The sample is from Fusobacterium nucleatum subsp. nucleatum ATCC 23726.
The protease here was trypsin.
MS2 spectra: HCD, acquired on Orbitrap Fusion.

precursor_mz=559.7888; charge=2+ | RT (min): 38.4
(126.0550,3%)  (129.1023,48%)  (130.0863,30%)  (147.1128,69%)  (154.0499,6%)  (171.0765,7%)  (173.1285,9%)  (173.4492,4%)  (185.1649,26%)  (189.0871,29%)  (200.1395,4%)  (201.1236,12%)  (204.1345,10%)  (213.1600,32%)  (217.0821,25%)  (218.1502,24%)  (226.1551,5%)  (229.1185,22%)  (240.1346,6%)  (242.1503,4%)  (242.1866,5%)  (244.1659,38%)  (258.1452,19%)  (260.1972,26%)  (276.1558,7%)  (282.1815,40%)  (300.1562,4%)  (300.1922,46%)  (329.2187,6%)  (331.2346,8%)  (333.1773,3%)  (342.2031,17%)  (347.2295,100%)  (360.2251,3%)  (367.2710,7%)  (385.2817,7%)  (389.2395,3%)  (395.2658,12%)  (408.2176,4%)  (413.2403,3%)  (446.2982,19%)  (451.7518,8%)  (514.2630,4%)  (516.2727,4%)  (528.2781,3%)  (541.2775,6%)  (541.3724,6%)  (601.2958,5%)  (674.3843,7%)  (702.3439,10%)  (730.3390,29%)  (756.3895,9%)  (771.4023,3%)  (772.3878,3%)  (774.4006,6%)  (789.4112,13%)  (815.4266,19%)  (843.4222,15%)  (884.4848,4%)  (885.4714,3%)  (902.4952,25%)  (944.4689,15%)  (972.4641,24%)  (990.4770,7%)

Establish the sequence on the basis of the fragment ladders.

Neutral precursor mass: 1117.563 Da, from m/z 559.7888 at charge 2+.

y-ion ladder, read starting at the C-terminus, from H2O plus a proton (19.018):
y1 147.1128: +128.0950 = K
y2 276.1558: +129.0430 = E
y3 389.2395: +113.0837 = L/I
y5 674.3843: +285.1448 = maybe E + R, or V + W; order not shown
y6 789.4112: +115.0269 = D
y7 902.4952: +113.0840 = L/I
From the final y ion to the full peptide (MH+): 216.08 = maybe D + T, or E + S; order not shown

In the b series, reading runs from the N-terminus and begins at a proton (1.007):
b2 217.0821: +216.0748 = maybe D + T, or E + S; order not shown
b? 601.2958: +384.2137 = a stretch of undetermined residues
b? 730.3390: +129.0432 = E
b? 843.4222: +113.0832 = L/I
b? 972.4641: +129.0419 = E
From the final b ion to the whole peptide (MH+ minus water): 128.10 = K

The complement of y 674.3843 lies 156.10 from b 601.2958: R

Sequence with mass gaps: [gap 216.0748]LDRELEK. Read L as L or I.

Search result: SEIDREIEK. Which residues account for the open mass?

The gap of 216.0748 is SE, calculated 216.075.
Whole peptide: calculated 1117.562 Da, measured 1117.563.

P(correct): 0.99
Assignments:
129.1023	y1-18
130.0863	y1-17
147.1128	y1
189.0871	a2
217.0821	b2
258.1452	y2-18
276.1558	y2
389.2395	y3
451.7518	y7^2
514.2630	int. EIDR
516.2727	y8^2
528.2781	int. REIE
601.2958	b5
674.3843	y5
702.3439	a6
730.3390	b6
771.4023	y6-18
772.3878	y6-17
789.4112	y6
815.4266	a7
843.4222	b7
884.4848	y7-18
885.4714	y7-17
902.4952	y7
944.4689	a8
972.4641	b8